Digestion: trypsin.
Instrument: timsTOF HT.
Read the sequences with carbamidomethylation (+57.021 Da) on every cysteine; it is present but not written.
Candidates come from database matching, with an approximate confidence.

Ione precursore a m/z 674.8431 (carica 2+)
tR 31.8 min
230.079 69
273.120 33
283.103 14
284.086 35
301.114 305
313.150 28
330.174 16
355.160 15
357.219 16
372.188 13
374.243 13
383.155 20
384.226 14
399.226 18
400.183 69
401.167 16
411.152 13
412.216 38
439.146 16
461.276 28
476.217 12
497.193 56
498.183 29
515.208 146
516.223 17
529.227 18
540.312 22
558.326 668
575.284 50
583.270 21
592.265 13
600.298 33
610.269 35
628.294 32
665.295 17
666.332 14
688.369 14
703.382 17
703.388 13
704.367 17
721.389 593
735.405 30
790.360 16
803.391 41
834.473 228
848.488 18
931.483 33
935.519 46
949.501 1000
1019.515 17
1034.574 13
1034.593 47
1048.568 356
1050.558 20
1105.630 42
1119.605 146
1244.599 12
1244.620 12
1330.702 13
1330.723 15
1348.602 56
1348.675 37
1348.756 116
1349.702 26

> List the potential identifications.
NDAVDIYPSQVK [secure]

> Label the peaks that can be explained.
y3 at 374.24, y4 at 461.28, y5 at 558.33, y6 at 721.39, y7 at 834.47, y8 at 949.50, y9 at 1048.57, y10 at 1119.61, b2 at 230.08, b3 at 301.11, b4 at 400.18, b5 at 515.21, b6 at 628.29, y5-H2O at 540.31, y6-H2O at 703.38, y6-NH3 at 704.37, y8-H2O at 931.48, b3-H2O at 283.10, b3-NH3 at 284.09, b4-NH3 at 383.16, b5-NH3 at 498.18, a3 at 273.12, a4 at 372.19, a6 at 600.30, p-NH3++ at 666.33, p at 1348.68, int PSQ at 313.15, int AVDI at 399.23, int DAVD at 401.17, int PSQV at 412.22, int YPSQ at 476.22
Likely also present: DKAVSIYLNPTK, 2+, precursor 674.87. Ions: y6 at 735.41, y7 at 848.49, y8 at 935.52, y9 at 1034.59, y10 at 1105.63